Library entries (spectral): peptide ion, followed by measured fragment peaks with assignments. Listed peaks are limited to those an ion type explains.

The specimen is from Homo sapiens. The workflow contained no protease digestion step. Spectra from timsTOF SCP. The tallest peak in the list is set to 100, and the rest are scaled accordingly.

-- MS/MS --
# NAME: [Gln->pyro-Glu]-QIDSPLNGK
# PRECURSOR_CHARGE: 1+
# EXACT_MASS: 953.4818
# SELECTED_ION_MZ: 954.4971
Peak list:
m_z=318.180; height=52.2; id=y3
m_z=319.178; height=21.2; id=y3 iso1
m_z=325.189; height=26.9; id=internal PLN
m_z=399.194; height=6.9; id=a4
m_z=427.197; height=37.2; id=b4
m_z=431.268; height=5.7; id=y4
m_z=496.242; height=17.9; id=a5
m_z=506.228; height=40.8; id=b5-H2O
m_z=511.286; height=43.1; id=y5-NH3
m_z=524.237; height=58.5; id=b5
m_z=528.315; height=70.0; id=y5
m_z=609.325; height=28.9; id=a6
m_z=615.349; height=86.1; id=y6
m_z=637.322; height=26.4; id=b6
m_z=730.381; height=6.2; id=y7
m_z=791.360; height=5.9; id=b8-NH3
m_z=808.403; height=26.9; id=b8
m_z=936.485; height=31.3; id=parent-H2O
m_z=937.471; height=100.0; id=parent-NH3
Chance of being right: 99%

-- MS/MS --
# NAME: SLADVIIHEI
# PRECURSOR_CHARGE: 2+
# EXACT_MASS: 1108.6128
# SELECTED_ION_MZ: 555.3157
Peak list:
m_z=267.110; height=1.6; id=internal HE
m_z=272.162; height=1.3; id=b3
m_z=286.142; height=1.4; id=internal ADV
m_z=364.233; height=3.6; id=internal IIH
m_z=369.173; height=2.3; id=b4-H2O
m_z=380.196; height=8.2; id=y3-H2O
m_z=387.189; height=16.2; id=b4
m_z=398.209; height=25.4; id=y3
m_z=458.259; height=4.0; id=a5
m_z=468.247; height=6.9; id=b5-H2O
m_z=486.256; height=8.1; id=b5
m_z=511.289; height=29.9; id=y4
m_z=546.311; height=4.9; id=parent-H2O^2
m_z=571.347; height=3.3; id=a6
m_z=599.338; height=4.7; id=b6
m_z=606.363; height=1.2; id=y5-H2O
m_z=624.372; height=44.9; id=y5
m_z=712.419; height=1.1; id=b7
m_z=723.445; height=29.8; id=y6
m_z=838.472; height=42.9; id=y7
m_z=891.500; height=1.5; id=y8-H2O
m_z=909.508; height=100.0; id=y8
Chance of being right: 99%

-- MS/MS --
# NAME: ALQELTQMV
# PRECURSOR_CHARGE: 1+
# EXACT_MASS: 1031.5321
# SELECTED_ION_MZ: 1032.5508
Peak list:
m_z=313.189; height=19.0; id=b3
m_z=325.192; height=6.0; id=internal LTQ-H2O
m_z=343.198; height=10.9; id=internal LTQ
m_z=353.183; height=9.6; id=internal LQE-H2O
m_z=359.173; height=7.7; id=y3-H2O
m_z=371.194; height=31.2; id=internal LQE
m_z=414.234; height=18.8; id=a4
m_z=425.208; height=6.6; id=b4-NH3
m_z=442.232; height=100.0; id=b4
m_z=461.214; height=7.8; id=y4-NH3
m_z=472.241; height=11.7; id=internal QELT
m_z=478.237; height=7.6; id=y4
m_z=484.276; height=10.5; id=internal LQEL
m_z=527.324; height=32.1; id=a5
m_z=528.319; height=12.0; id=a5 iso1
m_z=537.302; height=4.1; id=b5-H2O
m_z=538.284; height=9.9; id=b5-NH3
m_z=555.315; height=52.3; id=b5
m_z=591.326; height=4.6; id=y5
m_z=638.353; height=37.7; id=b6-H2O
m_z=656.364; height=66.4; id=b6
m_z=720.364; height=4.2; id=y6
m_z=766.412; height=16.1; id=b7-H2O
m_z=784.419; height=28.6; id=b7
m_z=897.452; height=6.4; id=b8-H2O
m_z=915.464; height=25.4; id=b8
m_z=1014.534; height=6.5; id=parent-H2O
Chance of being right: 99%

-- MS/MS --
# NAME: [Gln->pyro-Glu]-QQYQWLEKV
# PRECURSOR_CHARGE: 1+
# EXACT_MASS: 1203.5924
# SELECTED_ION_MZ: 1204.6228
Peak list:
m_z=240.097; height=4.7; id=b2
m_z=246.179; height=2.5; id=y2
m_z=292.132; height=11.5; id=internal QY
m_z=300.171; height=7.0; id=internal WL
m_z=375.169; height=15.6; id=a3
m_z=403.164; height=24.2; id=b3
m_z=420.192; height=2.9; id=internal QYQ
m_z=428.230; height=7.1; id=internal QWL
m_z=429.214; height=2.1; id=internal WLE
m_z=488.309; height=13.2; id=y4
m_z=503.225; height=9.6; id=a4
m_z=514.191; height=5.7; id=b4-NH3
m_z=531.221; height=88.4; id=b4
m_z=557.310; height=7.4; id=internal WLEK
m_z=674.388; height=27.5; id=y5
m_z=689.306; height=28.9; id=a5
m_z=700.276; height=5.1; id=b5-NH3
m_z=717.301; height=100.0; id=b5
m_z=785.423; height=3.9; id=y6-NH3
m_z=802.458; height=6.7; id=y6
m_z=813.360; height=2.8; id=b6-NH3
m_z=830.388; height=21.7; id=b6
m_z=931.437; height=3.6; id=a7
m_z=941.429; height=3.5; id=b7-H2O
m_z=959.435; height=4.4; id=b7
m_z=965.507; height=2.4; id=y7
m_z=1186.600; height=7.4; id=parent-H2O
Chance of being right: 99%

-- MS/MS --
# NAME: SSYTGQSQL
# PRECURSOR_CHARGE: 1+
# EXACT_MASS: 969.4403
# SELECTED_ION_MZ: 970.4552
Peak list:
m_z=237.128; height=5.5; id=internal YT-CO
m_z=265.123; height=3.1; id=internal YT
m_z=273.125; height=6.6; id=internal GQS
m_z=287.139; height=7.2; id=internal TGQ
m_z=338.137; height=6.0; id=b3
m_z=347.196; height=14.3; id=y3
m_z=374.167; height=19.9; id=internal TGQS
m_z=401.184; height=3.8; id=internal GQSQ
m_z=421.178; height=4.9; id=b4-H2O
m_z=439.185; height=48.3; id=b4
m_z=450.203; height=22.4; id=internal YTGQ
m_z=457.246; height=8.3; id=y4-H2O
m_z=458.231; height=11.5; id=y4-NH3
m_z=475.253; height=20.6; id=y4
m_z=478.196; height=14.6; id=b5-H2O
m_z=496.204; height=16.7; id=b5
m_z=532.276; height=41.4; id=y5
m_z=596.276; height=9.4; id=a6
m_z=606.255; height=71.1; id=b6-H2O
m_z=615.311; height=6.5; id=y6-H2O
m_z=616.301; height=28.1; id=y6-NH3
m_z=624.267; height=100.0; id=b6
m_z=633.324; height=61.8; id=y6
m_z=683.300; height=7.8; id=a7
m_z=693.284; height=39.1; id=b7-H2O
m_z=711.298; height=73.5; id=b7
m_z=778.375; height=5.0; id=y7-H2O
m_z=796.387; height=40.7; id=y7
m_z=821.348; height=45.9; id=b8-H2O
m_z=839.360; height=82.8; id=b8
m_z=952.447; height=71.8; id=parent-H2O
Chance of being right: 99%